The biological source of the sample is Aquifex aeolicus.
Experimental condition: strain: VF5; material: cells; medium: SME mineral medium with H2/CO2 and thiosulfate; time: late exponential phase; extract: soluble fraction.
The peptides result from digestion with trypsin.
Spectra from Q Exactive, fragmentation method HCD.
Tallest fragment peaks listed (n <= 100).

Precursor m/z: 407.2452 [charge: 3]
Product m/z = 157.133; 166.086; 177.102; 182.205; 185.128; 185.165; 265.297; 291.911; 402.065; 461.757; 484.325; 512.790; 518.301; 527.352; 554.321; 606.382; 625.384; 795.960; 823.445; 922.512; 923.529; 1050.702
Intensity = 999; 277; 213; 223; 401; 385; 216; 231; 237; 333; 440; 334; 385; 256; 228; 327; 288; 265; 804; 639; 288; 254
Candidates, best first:
#1 LAIVFRFPEK (0.90)
Mods: none
Elemental formula: C60H94N14O13
Calculated mass: 1218.7125 Da
Explained intensity: 44%
Backbone bonds with an ion: 3 of 9
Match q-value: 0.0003
Source protein: Probable 2,3-bisphosphoglycerate-independent phosphoglycerate mutase (apgM, O66820)
Position in protein: 162-171
Taxon: Aquifex aeolicus
Labelled peaks:
* 157.133 = a2
* 185.128 = b2
* 461.757 = y7++
* 518.301 = y8++
* 823.445 = y6
* 922.512 = y7